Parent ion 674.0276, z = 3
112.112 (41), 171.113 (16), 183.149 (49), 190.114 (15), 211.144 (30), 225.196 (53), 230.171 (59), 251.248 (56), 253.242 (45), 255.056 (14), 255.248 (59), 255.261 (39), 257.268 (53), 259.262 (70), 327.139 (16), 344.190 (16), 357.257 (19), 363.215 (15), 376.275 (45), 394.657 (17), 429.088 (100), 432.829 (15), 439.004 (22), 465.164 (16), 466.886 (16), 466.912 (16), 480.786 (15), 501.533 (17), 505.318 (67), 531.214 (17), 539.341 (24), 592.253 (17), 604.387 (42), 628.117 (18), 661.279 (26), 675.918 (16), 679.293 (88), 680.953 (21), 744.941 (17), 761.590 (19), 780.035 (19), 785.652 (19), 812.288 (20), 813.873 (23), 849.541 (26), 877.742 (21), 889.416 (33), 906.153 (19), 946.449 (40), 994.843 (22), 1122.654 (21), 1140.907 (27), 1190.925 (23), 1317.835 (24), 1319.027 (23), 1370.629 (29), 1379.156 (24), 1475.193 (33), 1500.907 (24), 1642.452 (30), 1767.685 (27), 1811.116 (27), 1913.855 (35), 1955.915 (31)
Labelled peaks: {"y1 +K(tmt)": 376.28, "y2 +E": 505.32, "y3 +V": 604.39, "b3 +(tmt)-DC(cam)S": 592.25, "b4 +S": 679.29, "b7 +PLG": 946.45, "b4-H2O": 661.28, "tag ion": 230.17}
Potential peptides:
#1 (tmt)-DC(cam)SSPLGLEDLVEK(tmt) | 99%
Formula: C81[13C]8H148N18[15N]2O30S
Mass error: +0.5 ppm
Share of listed intensity explained: 20%
Precursor neutral mass: 2019.061 Da
Order not shown by the fragments: D1-S3, P5-G7, L8-L11

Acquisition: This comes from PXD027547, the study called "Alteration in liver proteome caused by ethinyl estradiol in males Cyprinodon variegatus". The biological source of the sample is Cyprinodon variegatus. Conditions of this sample: run type: fraction series; material: liver; sex: male; TMT mix: 5 ethinyl estradiol 100 ng/L pools and 5 solvent control (DMSO) pools; time: 7 days exposure. Digestion was done with trypsin. Run on LTQ Orbitrap Elite.